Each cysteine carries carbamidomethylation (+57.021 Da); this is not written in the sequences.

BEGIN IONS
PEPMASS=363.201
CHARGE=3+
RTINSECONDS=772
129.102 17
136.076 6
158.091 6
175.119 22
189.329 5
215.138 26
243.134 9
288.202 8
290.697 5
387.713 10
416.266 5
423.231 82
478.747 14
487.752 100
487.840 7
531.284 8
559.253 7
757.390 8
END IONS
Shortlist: {"LEASRDQLR": "99%"}
Molecular formula: C44H78N16O16 | Monoisotopic mass: 1086.5782 Da | Share of listed intensity explained: 85% | Bonds covered: 6 of 8 | From protein: Threonine--tRNA ligase, mitochondrial (TARS2, Q9BW92) | Protein's organism: Homo sapiens
Ions assigned:
ion	m/z
y1-NH3	158.09
y1	175.12
a2	215.14
b2	243.13
y2	288.20
y6 2+	387.71
y7 2+	423.23
y8-H2O 2+	478.75
y8 2+	487.75
y4	531.28
y6-NH3	757.39

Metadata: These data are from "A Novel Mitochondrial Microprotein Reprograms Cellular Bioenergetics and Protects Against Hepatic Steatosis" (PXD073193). Biological source: Homo sapiens. The sample: extract: immunoprecipitate, in-gel tryptic digest. The enzyme used for digestion was trypsin. The mass spectrometer used was Orbitrap Exploris 480, with HCD as the fragmentation method.